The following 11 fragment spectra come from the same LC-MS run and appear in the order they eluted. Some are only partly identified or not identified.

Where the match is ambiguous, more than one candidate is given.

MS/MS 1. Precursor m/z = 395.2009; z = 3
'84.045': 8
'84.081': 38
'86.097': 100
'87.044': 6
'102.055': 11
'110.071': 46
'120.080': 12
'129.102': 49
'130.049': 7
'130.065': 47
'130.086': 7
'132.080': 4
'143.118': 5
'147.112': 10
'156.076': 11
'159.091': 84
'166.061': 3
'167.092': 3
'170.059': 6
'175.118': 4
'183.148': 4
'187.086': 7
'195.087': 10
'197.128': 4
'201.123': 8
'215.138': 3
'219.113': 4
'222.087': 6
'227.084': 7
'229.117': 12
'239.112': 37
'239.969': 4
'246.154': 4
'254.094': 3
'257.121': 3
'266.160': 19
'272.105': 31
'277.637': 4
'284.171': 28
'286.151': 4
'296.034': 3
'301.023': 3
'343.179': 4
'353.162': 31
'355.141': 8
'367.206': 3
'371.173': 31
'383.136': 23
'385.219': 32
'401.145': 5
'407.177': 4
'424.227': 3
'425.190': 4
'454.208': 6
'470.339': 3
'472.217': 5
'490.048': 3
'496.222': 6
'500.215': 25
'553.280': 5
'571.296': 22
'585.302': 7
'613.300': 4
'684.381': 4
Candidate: C(pyrocam)KVEIWTHK
Match probability: 75%
Observed mass: 1182.581 Da
Ion assignments: {"Imm-E-H2O": 84.045, "Imm-K-NH3": 84.081, "Imm-L/I": 86.097, "Imm-E": 102.055, "Imm-H": 110.071, "y1-H2O": 129.102, "y1-NH3": 130.086, "y1": 147.112, "Imm-W": 159.091, "VE-CO internal": 201.123, "VE internal": 229.117, "TH internal": 239.112, "b2-H2O": 254.094, "y2-H2O": 266.160, "b2": 272.105, "y4-NH3^2": 277.637, "y2": 284.171, "y4^2": 286.151, "a3": 343.179, "b3-H2O": 353.162, "y3-H2O": 367.206, "b3": 371.173, "y3": 385.219, "WTH internal": 425.190, "a4": 472.217, "b4": 500.215, "y4-H2O": 553.280, "y4": 571.296, "a5": 585.302, "b5": 613.300, "y5": 684.381}

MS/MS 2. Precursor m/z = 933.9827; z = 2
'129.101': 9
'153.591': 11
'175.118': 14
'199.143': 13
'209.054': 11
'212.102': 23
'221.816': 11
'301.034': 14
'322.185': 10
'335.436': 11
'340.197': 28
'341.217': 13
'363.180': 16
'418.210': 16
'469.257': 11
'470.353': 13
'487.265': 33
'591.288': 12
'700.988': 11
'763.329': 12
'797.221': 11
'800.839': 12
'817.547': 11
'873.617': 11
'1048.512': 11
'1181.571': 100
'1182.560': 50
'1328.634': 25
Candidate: VVPNKFPALHVEGDMGR via the M+1 peak
Match probability: 85%
Cleavages seen: 5 of 16
Observed mass: 1865.951 Da (M+1 peak)
Stretches of unproven order: P3-K5, P7-D14, M15-G16
Ion assignments: {"y1": 175.118, "b2": 199.143, "ALH internal": 322.185, "PNK internal": 340.197, "y3": 363.180, "PNKF internal": 487.265, "y11^2": 591.288, "y11": 1181.571, "y12": 1328.634}

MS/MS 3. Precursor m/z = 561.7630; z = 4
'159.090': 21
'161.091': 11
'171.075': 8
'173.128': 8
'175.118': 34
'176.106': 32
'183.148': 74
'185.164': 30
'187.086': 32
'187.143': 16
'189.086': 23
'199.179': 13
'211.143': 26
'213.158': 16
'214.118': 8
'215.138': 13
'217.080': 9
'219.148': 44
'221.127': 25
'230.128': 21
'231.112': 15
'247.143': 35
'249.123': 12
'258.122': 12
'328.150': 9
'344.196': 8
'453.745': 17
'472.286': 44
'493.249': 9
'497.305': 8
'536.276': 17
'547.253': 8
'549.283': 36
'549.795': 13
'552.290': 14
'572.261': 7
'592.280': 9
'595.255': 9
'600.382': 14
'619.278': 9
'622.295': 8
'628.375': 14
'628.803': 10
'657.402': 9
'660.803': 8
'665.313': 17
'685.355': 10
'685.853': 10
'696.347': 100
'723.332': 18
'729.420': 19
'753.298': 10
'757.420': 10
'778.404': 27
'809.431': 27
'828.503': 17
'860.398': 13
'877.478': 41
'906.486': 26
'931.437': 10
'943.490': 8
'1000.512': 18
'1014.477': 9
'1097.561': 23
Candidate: AWYDEHAHHPGWEK(fo)PSLR
Match probability: 35%
Observed mass: 2243.023 Da
Ion assignments: {"Imm-W": 159.090, "y1": 175.118, "a2": 230.128, "b2": 258.122, "y4": 472.286, "y9^2": 549.283, "y5": 628.375, "y6": 757.420, "y7": 943.490, "y8": 1000.512, "y9": 1097.561}

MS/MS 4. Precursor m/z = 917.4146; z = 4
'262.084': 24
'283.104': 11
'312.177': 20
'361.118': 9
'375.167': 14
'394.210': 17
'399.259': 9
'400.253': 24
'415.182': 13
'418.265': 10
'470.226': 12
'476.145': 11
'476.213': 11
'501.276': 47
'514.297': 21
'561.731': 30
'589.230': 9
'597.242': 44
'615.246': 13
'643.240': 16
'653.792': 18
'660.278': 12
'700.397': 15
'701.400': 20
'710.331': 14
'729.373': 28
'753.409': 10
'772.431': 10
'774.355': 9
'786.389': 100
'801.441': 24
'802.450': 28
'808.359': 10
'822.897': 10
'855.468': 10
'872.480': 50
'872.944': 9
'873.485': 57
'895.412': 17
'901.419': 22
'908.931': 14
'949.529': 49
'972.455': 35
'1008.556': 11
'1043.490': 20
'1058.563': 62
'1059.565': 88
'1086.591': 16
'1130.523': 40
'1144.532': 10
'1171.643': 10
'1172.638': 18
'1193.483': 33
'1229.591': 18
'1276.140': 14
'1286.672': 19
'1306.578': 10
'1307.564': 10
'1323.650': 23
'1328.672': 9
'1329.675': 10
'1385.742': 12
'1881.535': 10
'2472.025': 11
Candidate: FVFASSC(cam)SN(deam)YGAAGNQMQTEEGELHPVTAYAISK via the M+1 peak
Match probability: 25%
Also possible: FVFASSC(cam)SNYGAAGN(deam)QMQTEEGELHPVTAYAISK via the M+1 peak (20%); FVFASSC(cam)SNYGAAGNQMQ(deam)TEEGELHPVTAYAISK via the M+1 peak (5%); FVFASSC(cam)SNYGAAGNQ(deam)MQTEEGELHPVTAYAISK via the M+1 peak (5%)
Observed mass: 3665.629 Da (M+1 peak)
Ion assignments (top candidate): {"b3": 394.210, "y4-H2O": 400.253, "y4": 418.265, "y7": 753.409, "y16^2": 872.944, "y9": 949.529, "y10": 1086.591, "y13": 1385.742}

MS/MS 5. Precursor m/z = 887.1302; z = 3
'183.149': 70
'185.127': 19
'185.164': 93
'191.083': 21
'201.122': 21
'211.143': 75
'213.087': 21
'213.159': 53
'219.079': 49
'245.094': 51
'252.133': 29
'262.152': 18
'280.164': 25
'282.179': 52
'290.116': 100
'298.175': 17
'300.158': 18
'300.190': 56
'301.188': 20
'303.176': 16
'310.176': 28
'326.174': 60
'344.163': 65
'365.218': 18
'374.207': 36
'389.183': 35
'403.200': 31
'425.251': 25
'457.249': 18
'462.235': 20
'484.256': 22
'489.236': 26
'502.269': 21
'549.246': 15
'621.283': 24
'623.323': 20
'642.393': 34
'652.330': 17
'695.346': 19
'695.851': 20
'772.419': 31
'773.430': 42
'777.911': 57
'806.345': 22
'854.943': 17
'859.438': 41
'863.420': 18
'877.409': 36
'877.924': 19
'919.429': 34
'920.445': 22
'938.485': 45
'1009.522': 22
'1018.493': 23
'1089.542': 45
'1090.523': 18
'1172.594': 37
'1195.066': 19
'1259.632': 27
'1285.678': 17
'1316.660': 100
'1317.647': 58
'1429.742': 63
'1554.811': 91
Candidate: VISMAIDPIYPATIYAGTKGDAVYK via the M+2 peak
Match probability: 99%
Cleavages seen: 12 of 24
Observed mass: 2658.369 Da (M+2 peak)
Stretches of unproven order: V1-I2, M4-A5, I6-I9, P11-T13, G17-K19, G20-D21, A22-V23, Y24-K25
Ion assignments: {"a2": 185.164, "b2": 213.159, "b3-H2O": 282.179, "SMA internal": 290.116, "b3": 300.190, "y2": 310.176, "PIY internal": 374.207, "ISMA internal": 403.200, "b5-H2O": 484.256, "DPIY internal": 489.236, "b5": 502.269, "y6": 652.330, "y15^2": 777.911, "y16^2": 859.438, "y9": 938.485, "y10": 1009.522, "b21^2": 1089.542, "y11": 1172.594, "y12": 1285.678, "y15": 1554.811}

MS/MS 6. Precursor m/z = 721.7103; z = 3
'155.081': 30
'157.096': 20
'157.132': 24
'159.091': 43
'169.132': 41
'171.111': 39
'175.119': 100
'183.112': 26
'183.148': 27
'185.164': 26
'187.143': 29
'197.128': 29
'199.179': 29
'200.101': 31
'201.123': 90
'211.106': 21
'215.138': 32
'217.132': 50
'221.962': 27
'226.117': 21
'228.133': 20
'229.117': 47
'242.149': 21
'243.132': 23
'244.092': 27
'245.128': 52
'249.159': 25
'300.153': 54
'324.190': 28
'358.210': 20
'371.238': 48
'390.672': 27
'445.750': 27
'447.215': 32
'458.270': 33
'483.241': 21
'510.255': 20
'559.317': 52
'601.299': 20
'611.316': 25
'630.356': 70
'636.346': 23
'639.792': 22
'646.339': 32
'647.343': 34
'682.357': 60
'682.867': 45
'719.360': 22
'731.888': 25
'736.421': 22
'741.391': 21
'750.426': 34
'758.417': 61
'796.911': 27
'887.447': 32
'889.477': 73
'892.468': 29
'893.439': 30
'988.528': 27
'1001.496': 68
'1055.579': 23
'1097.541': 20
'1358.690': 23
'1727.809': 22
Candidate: EVLEGLYPFLNEQATSPVR via the M+1 peak
Match probability: 99%
Cleavages seen: 10 of 18
Observed mass: 2162.109 Da (M+1 peak)
Stretches of unproven order: E1-V2, L3-Y7, P8-L10, P17-V18
Ion assignments: {"y1": 175.119, "a2": 201.123, "b2-H2O": 211.106, "b2": 229.117, "LEG internal": 300.153, "b3-H2O": 324.190, "PFL internal": 358.210, "y3": 371.238, "y4": 458.270, "b5-H2O": 510.255, "y5": 559.317, "PFLNE internal": 601.299, "y6": 630.356, "y7-NH3": 741.391, "y7": 758.417, "y8": 887.447, "y9": 1001.496, "y10-NH3": 1097.541, "y12": 1358.690}

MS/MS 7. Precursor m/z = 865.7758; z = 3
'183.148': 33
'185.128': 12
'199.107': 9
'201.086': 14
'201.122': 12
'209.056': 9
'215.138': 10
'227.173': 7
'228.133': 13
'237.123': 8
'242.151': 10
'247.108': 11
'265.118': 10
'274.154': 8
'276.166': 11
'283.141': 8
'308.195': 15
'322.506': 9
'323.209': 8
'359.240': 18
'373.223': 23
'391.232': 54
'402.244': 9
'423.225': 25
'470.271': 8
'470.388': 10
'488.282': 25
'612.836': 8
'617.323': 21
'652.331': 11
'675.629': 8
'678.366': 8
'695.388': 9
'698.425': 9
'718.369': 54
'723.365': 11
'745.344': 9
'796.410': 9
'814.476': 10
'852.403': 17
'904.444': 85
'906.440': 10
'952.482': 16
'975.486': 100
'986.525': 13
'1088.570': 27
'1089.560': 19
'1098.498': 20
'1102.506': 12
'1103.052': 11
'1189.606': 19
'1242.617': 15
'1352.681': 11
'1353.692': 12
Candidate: KYVPPIDTQAEYTIAWTEEALR via the M+1 peak
Match probability: 99%
Cleavages seen: 11 of 21
Observed mass: 2594.306 Da (M+1 peak)
Stretches of unproven order: K1-V3, P5-I6, D7-E11, A20-R22
Ion assignments: {"IA internal": 185.128, "AE internal": 201.086, "TI internal": 215.138, "YT-CO internal": 237.123, "YT-H2O internal": 247.108, "YT internal": 265.118, "b2-H2O": 274.154, "PPI internal": 308.195, "y3": 359.240, "b3-H2O": 373.223, "b3": 391.232, "b4-H2O": 470.271, "b4": 488.282, "y5": 617.323, "PPIDTQ internal": 652.331, "b6": 698.425, "y6": 718.369, "b7-NH3": 796.410, "y7": 904.444, "y8": 975.486, "y9": 1088.570, "y10": 1189.606, "b11": 1242.617, "y11": 1352.681, "y11 M+1": 1353.692}

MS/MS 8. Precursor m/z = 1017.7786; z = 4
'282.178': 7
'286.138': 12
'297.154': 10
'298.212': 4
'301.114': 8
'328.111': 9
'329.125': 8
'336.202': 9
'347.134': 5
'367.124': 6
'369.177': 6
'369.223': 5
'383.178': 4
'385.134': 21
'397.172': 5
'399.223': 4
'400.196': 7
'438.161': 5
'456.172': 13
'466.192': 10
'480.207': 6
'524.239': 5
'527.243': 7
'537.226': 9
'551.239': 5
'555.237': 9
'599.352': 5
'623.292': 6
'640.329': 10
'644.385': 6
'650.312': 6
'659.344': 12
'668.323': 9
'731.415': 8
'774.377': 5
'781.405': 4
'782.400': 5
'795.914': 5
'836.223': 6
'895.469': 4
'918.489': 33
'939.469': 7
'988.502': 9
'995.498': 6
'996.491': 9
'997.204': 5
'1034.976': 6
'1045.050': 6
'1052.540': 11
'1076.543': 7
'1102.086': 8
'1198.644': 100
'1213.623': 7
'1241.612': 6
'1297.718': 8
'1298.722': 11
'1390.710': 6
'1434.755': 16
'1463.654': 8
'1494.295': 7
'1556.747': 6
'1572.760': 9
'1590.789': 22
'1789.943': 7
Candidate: GPDDAVLLN(deam)GQPTTVAQWKDDVIVVHVPLGAESGPMVLK via the M+1 peak
Match probability: 65%
Also possible: GPDDAVLLNGQPTTVAQ(deam)WKDDVIVVHVPLGAESGPMVLK via the M+1 peak (15%)
Observed mass: 4067.085 Da (M+1 peak)
Ion assignments (top candidate): {"DAV internal": 286.138, "N(deam)GQ internal": 301.114, "PDD internal": 328.111, "VVH internal": 336.202, "b4-H2O": 367.124, "b4": 385.134, "DAVL internal": 399.223, "b5-H2O": 438.161, "b5": 456.172, "a6": 527.243, "b6-H2O": 537.226, "b6": 555.237, "a7": 640.329, "y6": 644.385, "b7-H2O": 650.312, "b7": 668.323, "y7": 731.415, "b8": 781.405, "y10": 988.502, "y12": 1198.644, "y13": 1297.718, "y13 M+1": 1298.722, "y14": 1434.755}

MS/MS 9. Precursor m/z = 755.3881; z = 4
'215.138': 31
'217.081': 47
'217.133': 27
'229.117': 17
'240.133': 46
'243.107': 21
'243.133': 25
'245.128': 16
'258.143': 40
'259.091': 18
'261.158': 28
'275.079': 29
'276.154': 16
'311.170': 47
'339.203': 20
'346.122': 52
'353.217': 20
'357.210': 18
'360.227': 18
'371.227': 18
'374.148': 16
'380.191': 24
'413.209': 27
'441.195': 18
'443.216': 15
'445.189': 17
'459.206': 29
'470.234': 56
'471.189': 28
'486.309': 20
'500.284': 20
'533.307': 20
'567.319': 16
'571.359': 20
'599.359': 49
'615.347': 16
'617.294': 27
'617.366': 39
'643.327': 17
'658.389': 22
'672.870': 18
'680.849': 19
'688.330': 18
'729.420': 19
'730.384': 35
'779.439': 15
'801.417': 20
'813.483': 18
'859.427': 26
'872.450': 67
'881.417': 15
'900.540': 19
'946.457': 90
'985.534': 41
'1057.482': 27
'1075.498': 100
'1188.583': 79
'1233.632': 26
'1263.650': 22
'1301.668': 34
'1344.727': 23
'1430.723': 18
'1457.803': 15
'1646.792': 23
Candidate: EKLFVPVNC(cam)VALSEELLESELFGHEK via the M+2 peak
Match probability: 98%
Cleavages seen: 14 of 25
Observed mass: 3017.523 Da (M+2 peak)
Stretches of unproven order: E1-K2, F4-V5, P6-V7, N8-L12, S13-E15, L21-F22, E25-K26
Ion assignments: {"EL-CO internal": 215.138, "SE internal": 217.081, "b2-H2O": 240.133, "EL internal": 243.133, "b2": 258.143, "EE internal": 259.091, "LF internal": 261.158, "NC(cam) internal": 275.079, "y2": 276.154, "PVN internal": 311.170, "SEE internal": 346.122, "b3-H2O": 353.217, "LFV internal": 360.227, "b3": 371.227, "VNC(cam) internal": 374.148, "y3": 413.209, "LSEE internal": 459.206, "y4": 470.234, "b4-H2O": 500.284, "b5": 617.366, "y6": 730.384, "b7": 813.483, "y7": 859.427, "y8": 946.457, "y9-H2O": 1057.482, "y9": 1075.498, "y10": 1188.583, "y11": 1301.668, "y14": 1646.792}

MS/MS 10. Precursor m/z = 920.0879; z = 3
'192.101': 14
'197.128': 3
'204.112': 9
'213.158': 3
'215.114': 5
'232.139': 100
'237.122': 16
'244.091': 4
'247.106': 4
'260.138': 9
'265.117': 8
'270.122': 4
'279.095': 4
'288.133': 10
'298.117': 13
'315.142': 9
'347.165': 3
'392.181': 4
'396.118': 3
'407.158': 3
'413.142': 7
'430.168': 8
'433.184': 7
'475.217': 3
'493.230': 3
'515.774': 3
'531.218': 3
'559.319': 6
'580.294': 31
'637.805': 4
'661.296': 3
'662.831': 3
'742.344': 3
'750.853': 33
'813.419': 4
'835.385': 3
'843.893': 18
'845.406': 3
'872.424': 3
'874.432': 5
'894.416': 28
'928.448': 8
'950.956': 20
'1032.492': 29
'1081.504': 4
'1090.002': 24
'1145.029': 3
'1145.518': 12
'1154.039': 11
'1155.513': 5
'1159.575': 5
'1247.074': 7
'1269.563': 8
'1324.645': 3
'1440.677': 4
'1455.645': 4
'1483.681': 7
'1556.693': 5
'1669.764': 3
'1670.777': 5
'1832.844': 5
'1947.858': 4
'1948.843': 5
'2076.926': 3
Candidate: YTWQDYLTWPEDERWEVIDGR via the M+1 peak
Match probability: 99%
Cleavages seen: 15 of 20
Observed mass: 2757.242 Da (M+1 peak)
Stretches of unproven order: Y1-T2, P10-E11, W15-E16, V17-I18, G20-R21
Ion assignments: {"VI internal": 213.158, "y2-NH3": 215.114, "y2": 232.139, "a2": 237.122, "QD internal": 244.091, "b2-H2O": 247.106, "TW-CO internal": 260.138, "b2": 265.117, "TW-H2O internal": 270.122, "DY internal": 279.095, "TW internal": 288.133, "WQ internal": 315.142, "y3": 347.165, "DYL internal": 392.181, "WQD internal": 430.168, "b3-H2O": 433.184, "DYLT internal": 493.230, "y8^2": 515.774, "TWQD internal": 531.218, "y5": 559.319, "y9^2": 580.294, "y10^2": 637.805, "y12-NH3^2": 742.344, "y12^2": 750.853, "y13-NH3^2": 835.385, "y13^2": 843.893, "y7": 874.432, "y14^2": 894.416, "y15^2": 950.956, "y16^2": 1032.492, "y17-NH3^2": 1081.504, "y17^2": 1090.002, "y18-H2O^2": 1145.029, "y18-NH3^2": 1145.518, "y18^2": 1154.039, "y9": 1159.575, "y19^2": 1247.074, "y12-NH3": 1483.681, "y13-NH3": 1669.764, "y13-NH3 M+1": 1670.777}

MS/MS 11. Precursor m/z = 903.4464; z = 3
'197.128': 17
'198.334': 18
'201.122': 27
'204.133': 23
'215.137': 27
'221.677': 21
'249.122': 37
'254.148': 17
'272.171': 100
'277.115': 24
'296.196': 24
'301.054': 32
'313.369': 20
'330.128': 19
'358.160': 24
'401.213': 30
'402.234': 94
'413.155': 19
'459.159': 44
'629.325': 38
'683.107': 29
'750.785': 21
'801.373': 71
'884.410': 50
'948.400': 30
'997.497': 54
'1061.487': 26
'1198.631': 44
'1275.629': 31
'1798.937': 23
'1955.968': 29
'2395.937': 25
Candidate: VTLEDLTGVDEIFTILM(ox)GDEVEPR via the M+1 peak
Match probability: 90%
Cleavages seen: 8 of 23
Observed mass: 2707.317 Da (M+1 peak)
Stretches of unproven order: V1-T2, L3-F13, T14-I15, G18-D19, E20-V21, P23-R24
Ion assignments: {"b2": 201.122, "y2": 272.171, "b3-H2O": 296.196, "LED internal": 358.160, "y3": 401.213, "y5": 629.325, "y7": 801.373, "y8-CH4SO": 884.410, "y8": 948.400, "y9-CH4SO": 997.497, "y9": 1061.487, "y11": 1275.629}

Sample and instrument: The sample material stems from Nitrospira moscoviensis. The protein sample was treated with trypsin for digestion. The instrument was Q Exactive.